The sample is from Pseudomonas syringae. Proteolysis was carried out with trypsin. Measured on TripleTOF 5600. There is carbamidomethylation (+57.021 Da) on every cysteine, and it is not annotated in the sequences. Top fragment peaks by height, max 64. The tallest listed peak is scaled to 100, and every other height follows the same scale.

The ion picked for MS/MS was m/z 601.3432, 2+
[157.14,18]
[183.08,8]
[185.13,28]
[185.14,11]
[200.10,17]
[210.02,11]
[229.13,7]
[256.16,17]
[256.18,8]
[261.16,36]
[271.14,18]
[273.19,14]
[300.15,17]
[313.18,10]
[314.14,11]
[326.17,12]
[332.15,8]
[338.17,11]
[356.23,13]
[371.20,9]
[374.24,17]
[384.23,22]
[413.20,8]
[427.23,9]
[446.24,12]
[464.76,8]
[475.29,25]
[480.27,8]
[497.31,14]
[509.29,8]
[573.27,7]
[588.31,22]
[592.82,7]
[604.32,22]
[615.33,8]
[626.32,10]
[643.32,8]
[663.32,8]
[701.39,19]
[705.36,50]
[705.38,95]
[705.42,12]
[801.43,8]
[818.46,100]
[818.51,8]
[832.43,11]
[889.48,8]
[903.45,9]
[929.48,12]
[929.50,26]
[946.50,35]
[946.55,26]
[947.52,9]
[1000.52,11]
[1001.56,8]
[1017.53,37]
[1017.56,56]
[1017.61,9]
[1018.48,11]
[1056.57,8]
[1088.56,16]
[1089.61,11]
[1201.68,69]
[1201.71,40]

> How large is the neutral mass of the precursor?
Take the m/z, subtract 1.00728, multiply what remains by 2, and you get 1200.672 Da.

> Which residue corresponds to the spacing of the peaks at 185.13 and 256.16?
A gap of 71.03 fits alanine (A), residue mass 71.04.

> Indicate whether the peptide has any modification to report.
No modifications to list.

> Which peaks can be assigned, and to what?
y2 = 261.16; y3 = 374.24; y4 = 475.29; y5 = 604.32; y6 = 705.38; y7 = 818.46; y8 = 946.50; y9 = 1017.56; y9^2+ = 509.29; b2 = 185.13; b3 = 256.16; b4 = 384.23; b5 = 497.31; y7-17 = 801.43; y8-17 = 929.50; y8-18^2+ = 464.76; y9-17 = 1000.52; parent-17^2+ = 592.82; parent = 1201.68; int. AQ = 200.10; int. AQI = 313.18; int. TET = 332.15

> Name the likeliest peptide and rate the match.
LAAQITETLNK
Probability: 99%

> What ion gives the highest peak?
m/z 818.46, ion y7, the last 7 residues (ITETLNK), charge 1+.

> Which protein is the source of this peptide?
DUF541 domain-containing protein (GIV53_03875, A0A9Q4A1H5), residues 63 to 73; number of other genes with the same peptide: 6.

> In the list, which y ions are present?
y2, y3, y4, y5, y6, y7, y8 and y9.